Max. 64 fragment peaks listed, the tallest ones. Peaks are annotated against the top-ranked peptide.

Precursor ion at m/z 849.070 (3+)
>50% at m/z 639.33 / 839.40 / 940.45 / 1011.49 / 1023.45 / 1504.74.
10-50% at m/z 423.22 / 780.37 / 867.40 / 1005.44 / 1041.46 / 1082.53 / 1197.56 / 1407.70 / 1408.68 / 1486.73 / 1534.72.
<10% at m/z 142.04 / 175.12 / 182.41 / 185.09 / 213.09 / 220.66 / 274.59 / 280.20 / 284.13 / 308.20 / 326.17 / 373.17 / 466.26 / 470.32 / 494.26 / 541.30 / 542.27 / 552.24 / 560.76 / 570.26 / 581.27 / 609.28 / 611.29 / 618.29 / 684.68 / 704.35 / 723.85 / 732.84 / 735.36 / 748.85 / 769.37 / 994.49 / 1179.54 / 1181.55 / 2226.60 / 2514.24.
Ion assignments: 175.12: y1, 185.09: internal SP, 213.09: b2-H2O, 284.13: b3-H2O, 308.20: internal PPI, 326.17: internal PID, 373.17: b4, 423.22: internal PPID, 494.26: internal PPIDA, 542.27: y4, 560.76: b12-H2O++, 581.27: b6, 609.28: b13-H2O++, 618.29: b13++, 639.33: y5, 704.35: y13++, 780.37: b8, 839.40: y7, 867.40: b9, 940.45: y8, 1011.49: y9, 1023.45: b11-H2O, 1041.46: b11, 1082.53: y10, 1179.54: y11-H2O, 1197.56: y11, 1407.70: y13, 1486.73: y14-H2O, 1504.74: y14, 1534.72: b16
Proposed peptide: ETAAAHQASSSPPIDAATAEPYGFR
Estimated confidence: very high, 99%
PTMs: none | Molecular formula: C110H165N31O39 | Monoisotopic mass: 2544.1881 Da | Bond coverage: 15 of 24 | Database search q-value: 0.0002 | Precursor neutral mass: 2544.188 Da | Order not fixed by the main ion series: E1-A4, A5-H6, Q7-A8, A19-E20, Y22-F24

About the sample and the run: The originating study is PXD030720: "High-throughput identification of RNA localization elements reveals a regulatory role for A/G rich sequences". Sampled organism(s): Mus musculus. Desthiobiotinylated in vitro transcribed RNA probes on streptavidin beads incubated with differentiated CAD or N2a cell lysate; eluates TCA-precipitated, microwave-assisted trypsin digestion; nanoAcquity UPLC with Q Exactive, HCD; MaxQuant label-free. Sample conditions: material: RNA pull-down eluate from differentiated neuronal cell lysate; extract: desthiobiotinylated RNA affinity purification. Cleaved with trypsin. Note that the instrument was Q Exactive HF. The peak lists were processed by MaxQuant, which moves fragments of known charge to their 1+ m/z.